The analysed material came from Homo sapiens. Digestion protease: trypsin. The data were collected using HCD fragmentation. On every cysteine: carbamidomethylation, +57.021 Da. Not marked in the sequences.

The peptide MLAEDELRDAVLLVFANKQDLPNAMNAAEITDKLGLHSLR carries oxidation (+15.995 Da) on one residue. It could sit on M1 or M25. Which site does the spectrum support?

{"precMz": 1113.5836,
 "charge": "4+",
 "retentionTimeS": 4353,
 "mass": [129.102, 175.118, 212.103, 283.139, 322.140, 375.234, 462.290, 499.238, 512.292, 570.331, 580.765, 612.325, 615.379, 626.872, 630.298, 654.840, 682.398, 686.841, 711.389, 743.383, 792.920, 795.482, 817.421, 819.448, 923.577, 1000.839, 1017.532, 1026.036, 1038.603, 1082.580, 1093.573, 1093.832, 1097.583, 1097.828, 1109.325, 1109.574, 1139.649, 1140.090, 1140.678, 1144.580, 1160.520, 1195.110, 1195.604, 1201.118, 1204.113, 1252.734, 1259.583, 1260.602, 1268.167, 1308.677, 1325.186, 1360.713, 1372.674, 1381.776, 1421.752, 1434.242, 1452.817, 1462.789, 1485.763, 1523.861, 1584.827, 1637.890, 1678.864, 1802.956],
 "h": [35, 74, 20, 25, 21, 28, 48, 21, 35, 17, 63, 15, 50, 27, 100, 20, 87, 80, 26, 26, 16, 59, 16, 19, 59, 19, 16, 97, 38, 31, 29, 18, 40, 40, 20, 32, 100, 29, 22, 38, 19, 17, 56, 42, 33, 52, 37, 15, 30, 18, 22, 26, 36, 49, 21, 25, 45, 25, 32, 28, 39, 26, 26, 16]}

Judged by b11²⁺ at 630.298, b12²⁺ at 686.841 and y19²⁺ at 1026.036, the fit is to M1 and not to M25. The position is M1, as in M[Oxidation]LAEDELRDAVLLVFANKQDLPNAMNAAEITDKLGLHSLR.

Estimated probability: 0.99
Annotated peaks: 175.118: y1 +R | 375.234: y3 +SL | 512.292: y4 +H | 682.398: y6 +GL | 795.482: y7 +L | 923.577: y8 +K | 462.290: y8²⁺ | 1038.603: y9 +D | 1139.649: y10 +T | 570.331: y10²⁺ | 1252.734: y11 +I | 626.872: y11²⁺ | 1381.776: y12 +E | 1452.817: y13 +A | 1523.861: y14 +A | 1637.890: y15 +N | 819.448: y15²⁺ | 1026.036: y19²⁺ | 1082.580: y20²⁺ +L | 1140.090: y21²⁺ +D | 1204.113: y22²⁺ +Q | 1268.167: y23²⁺ +K | 1325.186: y24²⁺ +N | 1360.713: y25²⁺ +A | 1434.242: y26²⁺ +F | 1160.520: b10 | 580.765: b10²⁺ | 1259.583: b11 +V | 630.298: b11²⁺ | 1372.674: b12 +L | 686.841: b12²⁺ | 1485.763: b13 +L | 743.383: b13²⁺ | 1584.827: b14 +V | 792.920: b14²⁺ | 1144.580: b20²⁺ | 1201.118: b21²⁺ +L | 1017.532: y19-NH3²⁺ | 1195.110: y22-H2O²⁺ | 1195.604: y22-NH3²⁺ | 1308.677: b12-CH4SO | 1421.752: b13-CH4SO | 1097.583: prec-CH4SO⁴⁺ | 1109.325: prec-NH3⁴⁺ | 212.103: int. PN | 283.139: int. PNA | 1097.828: prec-CH4SO⁴⁺ isotope | 1109.574: prec-NH3⁴⁺ isotope